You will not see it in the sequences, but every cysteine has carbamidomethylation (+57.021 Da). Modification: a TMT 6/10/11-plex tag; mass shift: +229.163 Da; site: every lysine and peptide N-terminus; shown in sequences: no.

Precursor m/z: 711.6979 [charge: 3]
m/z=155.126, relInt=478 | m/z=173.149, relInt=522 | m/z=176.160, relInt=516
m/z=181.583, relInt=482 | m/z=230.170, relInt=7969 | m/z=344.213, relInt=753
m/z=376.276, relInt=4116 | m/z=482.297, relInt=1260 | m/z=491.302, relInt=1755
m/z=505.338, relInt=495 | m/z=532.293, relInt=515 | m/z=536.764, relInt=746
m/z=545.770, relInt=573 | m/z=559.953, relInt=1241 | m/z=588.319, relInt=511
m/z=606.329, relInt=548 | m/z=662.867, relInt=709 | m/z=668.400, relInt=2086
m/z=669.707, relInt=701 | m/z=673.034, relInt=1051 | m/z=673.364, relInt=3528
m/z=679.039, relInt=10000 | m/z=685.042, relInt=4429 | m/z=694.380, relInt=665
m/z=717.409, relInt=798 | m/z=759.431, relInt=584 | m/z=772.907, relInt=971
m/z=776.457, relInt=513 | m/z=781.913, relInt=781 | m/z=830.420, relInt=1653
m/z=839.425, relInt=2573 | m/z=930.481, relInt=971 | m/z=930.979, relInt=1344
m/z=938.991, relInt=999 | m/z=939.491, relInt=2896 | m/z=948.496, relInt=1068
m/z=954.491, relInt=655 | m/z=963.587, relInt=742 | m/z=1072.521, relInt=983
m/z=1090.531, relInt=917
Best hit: NSTARS[+79.9663]EDKDDK (prob. 98%)
Molecular formula: C76[13C]12H149N21[15N]3O34P | Theoretical neutral mass: 2132.0719 Da | Cleavages seen: 7 of 11 | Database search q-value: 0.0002 | Protein match: Uncharacterized protein (PF3D7_0918700, Q8I2W6) | Location: 321-332 | Order taken from the database: S2-T3, A4-R5, S6-D8
Marked peaks: cleaved tag (230.170), b1 (344.213), y1 (376.276), y4(2+) (482.297), y2 (491.302), b3 (532.293), b8-H3PO4(2+) (536.764), y3-H2O (588.319), y3 (606.329), precursor-H3PO4(3+) (679.039), b5 (759.431), b10-H3PO4(2+) (772.907), b11-H3PO4(2+) (830.420), y4 (963.587), b8-H3PO4 (1072.521)

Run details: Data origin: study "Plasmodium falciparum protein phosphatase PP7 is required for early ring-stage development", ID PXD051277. The sample derives from Plasmodium falciparum 3D7. Proteins were proteolysed with trypsin. Acquisition: HCD on Orbitrap Eclipse.